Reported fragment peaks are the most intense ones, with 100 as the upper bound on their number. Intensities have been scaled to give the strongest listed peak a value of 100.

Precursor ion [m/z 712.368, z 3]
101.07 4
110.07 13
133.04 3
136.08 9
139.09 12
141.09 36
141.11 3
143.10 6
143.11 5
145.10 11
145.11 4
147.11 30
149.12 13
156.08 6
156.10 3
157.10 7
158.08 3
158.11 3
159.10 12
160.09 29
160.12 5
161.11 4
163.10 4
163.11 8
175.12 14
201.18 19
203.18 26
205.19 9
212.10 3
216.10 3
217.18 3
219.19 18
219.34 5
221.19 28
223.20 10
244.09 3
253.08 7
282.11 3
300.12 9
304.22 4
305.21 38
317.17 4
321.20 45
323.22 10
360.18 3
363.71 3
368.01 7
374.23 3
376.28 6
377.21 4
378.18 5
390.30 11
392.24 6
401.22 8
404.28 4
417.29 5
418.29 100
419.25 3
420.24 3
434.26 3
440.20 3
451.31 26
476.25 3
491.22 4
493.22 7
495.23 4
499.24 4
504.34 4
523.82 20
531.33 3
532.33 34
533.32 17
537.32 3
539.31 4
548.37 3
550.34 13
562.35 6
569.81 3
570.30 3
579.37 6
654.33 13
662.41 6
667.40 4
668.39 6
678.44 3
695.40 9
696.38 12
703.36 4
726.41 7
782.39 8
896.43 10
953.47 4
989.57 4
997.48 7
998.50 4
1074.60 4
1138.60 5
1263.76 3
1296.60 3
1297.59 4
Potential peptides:
* (itraq8)-SFDQNTPSDIM(ox)QK(itraq8) (prob. 90%)
Mods: an iTRAQ 8-plex tag on the N-terminus, oxidation on M11 and an iTRAQ 8-plex tag on K13 | Molecular formula: C77[13C]14H147N23[15N]2O31S | Theoretical neutral mass: 2134.0826 Da | Cleavages seen: 10 of 12 | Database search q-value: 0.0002 | Protein: DE-cadherin (C7M84_013361, A0A423SWA2) | Protein positions: 134-146 | Observed mass: 2134.082 Da
Peak assignments: immonium Q (101.07) | whole tag (305.21) | y3++ (363.71) | b1 (392.24) | y4++ (420.24) | y1 (451.31) | b2 (539.31) | y2-NH3 (562.35) | y7++ (569.81) | y2 (579.37) | b3 (654.33) | y3-CH4SO (662.41) | y3 (726.41) | b4 (782.39) | b5 (896.43) | b6 (997.48) | y7-CH4SO (1074.60) | y7 (1138.60) | b9 (1296.60) | b9 isotope (1297.59)

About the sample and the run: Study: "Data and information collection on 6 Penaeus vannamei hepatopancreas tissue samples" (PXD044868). The sample was obtained from Penaeus vannamei. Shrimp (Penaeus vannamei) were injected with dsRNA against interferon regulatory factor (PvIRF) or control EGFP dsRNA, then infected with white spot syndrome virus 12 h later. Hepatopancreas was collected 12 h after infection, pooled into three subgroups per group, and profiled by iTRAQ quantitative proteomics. Conditions of this sample: material: hepatopancreas; treatment: white spot syndrome virus infection; time: 12 h post infection. enzyme=trypsin. Note that the instrument was Q Exactive HF.